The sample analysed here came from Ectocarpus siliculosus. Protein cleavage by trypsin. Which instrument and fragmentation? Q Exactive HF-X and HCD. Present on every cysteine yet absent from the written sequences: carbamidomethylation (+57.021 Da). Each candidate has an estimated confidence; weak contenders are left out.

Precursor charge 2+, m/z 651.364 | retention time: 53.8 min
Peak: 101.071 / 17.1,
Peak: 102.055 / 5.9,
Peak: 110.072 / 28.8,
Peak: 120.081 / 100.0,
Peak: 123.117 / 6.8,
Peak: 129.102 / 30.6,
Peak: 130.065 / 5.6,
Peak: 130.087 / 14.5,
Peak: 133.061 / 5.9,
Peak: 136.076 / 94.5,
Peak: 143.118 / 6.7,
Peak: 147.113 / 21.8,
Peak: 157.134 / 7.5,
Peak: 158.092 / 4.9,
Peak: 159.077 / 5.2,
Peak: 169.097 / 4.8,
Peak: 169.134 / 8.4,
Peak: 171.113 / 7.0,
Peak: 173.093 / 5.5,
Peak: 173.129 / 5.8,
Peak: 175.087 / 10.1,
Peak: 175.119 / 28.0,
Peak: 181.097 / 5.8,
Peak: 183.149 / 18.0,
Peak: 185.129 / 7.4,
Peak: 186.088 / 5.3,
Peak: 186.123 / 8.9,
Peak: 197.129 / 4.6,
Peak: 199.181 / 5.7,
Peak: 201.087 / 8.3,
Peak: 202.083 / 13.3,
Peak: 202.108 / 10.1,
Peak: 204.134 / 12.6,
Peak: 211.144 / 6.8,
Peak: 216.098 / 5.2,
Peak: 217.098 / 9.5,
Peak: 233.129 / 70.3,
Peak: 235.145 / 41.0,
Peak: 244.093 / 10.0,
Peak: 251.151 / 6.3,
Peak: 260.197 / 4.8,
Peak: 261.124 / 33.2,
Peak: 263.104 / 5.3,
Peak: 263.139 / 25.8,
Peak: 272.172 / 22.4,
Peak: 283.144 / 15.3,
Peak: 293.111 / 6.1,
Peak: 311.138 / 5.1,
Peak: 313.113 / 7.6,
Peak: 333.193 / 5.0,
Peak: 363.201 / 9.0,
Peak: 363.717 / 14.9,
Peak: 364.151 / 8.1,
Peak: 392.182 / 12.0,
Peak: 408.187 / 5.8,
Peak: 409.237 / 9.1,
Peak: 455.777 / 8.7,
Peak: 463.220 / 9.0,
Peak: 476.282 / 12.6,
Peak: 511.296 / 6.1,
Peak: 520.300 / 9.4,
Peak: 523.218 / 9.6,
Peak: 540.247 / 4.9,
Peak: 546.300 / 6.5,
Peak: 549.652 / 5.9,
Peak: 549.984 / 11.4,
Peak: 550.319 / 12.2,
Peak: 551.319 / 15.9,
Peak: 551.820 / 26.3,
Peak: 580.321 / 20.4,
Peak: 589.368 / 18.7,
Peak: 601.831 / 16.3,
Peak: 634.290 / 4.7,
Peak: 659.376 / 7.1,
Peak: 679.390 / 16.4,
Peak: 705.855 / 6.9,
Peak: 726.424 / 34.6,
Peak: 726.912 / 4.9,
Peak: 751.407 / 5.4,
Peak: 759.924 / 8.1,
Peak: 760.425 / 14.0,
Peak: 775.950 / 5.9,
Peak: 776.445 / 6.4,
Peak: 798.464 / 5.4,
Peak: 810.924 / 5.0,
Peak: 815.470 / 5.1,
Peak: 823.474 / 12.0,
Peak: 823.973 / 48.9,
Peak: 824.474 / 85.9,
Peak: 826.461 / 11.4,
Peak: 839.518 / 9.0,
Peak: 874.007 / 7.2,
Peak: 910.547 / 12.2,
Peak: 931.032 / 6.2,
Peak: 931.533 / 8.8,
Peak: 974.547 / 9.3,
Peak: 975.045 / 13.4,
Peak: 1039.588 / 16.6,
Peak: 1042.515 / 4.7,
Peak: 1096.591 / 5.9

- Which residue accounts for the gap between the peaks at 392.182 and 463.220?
  Spacing 71.038 -> alanine (A), residue mass 71.037.

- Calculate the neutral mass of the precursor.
  The expression (m/z − 1.00728) × 2 evaluates to 1300.713 Da.

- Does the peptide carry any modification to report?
  Nope.

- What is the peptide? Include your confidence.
  VYEALHLITSR
Assignment confidence: 99%
Runners-up: none close

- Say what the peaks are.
  175.119 y1
363.201 y3
476.282 y4
589.368 y5
726.424 y6
363.717 y6++
839.518 y7
910.547 y8
455.777 y8++
1039.588 y9
520.300 y9++
601.831 y10++
263.139 b2
392.182 b3
463.220 b4
158.092 y1-NH3
511.296 y9-H2O++
235.145 a2
364.151 YEA internal
102.055 imm E
110.072 imm H
136.076 imm Y